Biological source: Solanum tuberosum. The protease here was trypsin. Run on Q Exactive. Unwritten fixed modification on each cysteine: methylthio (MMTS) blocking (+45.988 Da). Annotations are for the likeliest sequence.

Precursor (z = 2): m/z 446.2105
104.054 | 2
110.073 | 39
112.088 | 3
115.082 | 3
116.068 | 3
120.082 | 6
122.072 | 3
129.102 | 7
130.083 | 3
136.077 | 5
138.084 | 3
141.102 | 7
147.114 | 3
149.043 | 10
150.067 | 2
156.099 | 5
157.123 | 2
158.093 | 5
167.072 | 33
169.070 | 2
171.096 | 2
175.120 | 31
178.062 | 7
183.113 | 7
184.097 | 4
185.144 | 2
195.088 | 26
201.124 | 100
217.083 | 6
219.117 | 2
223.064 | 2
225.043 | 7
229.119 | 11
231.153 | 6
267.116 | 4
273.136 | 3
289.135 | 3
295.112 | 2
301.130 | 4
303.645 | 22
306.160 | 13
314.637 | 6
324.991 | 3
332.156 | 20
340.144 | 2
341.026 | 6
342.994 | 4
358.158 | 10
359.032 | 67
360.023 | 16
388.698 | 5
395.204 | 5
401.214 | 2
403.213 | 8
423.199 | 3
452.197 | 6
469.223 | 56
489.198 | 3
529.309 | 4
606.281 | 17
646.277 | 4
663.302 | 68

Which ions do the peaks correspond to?
| m/z | ion |
|---|---|
| 175.120 | y1 |
| 306.160 | y2 |
| 469.223 | y3 |
| 606.281 | y4 |
| 303.645 | y4^2+ |
| 663.302 | y5 |
| 332.156 | y5^2+ |
| 388.698 | y6^2+ |
| 229.119 | b2 |
| 423.199 | b4 |
| 158.093 | y1-17 |
| 289.135 | y2-17 |
| 452.197 | y3-17 |
| 646.277 | y5-17 |
| 201.124 | a2 |
| 395.204 | a4 |
| 195.088 | int. GH |
| 267.116 | int. YM-28 |
| 273.136 | int. HY-28 |
| 295.112 | int. YM |
| 301.130 | int. HY |
| 104.054 | imm(M) |
| 110.073 | imm(H) |
| 112.088 | imm(R-17) |
| 136.077 | imm(Y) |

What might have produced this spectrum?
DLGHYMR
Estimated confidence: 0.99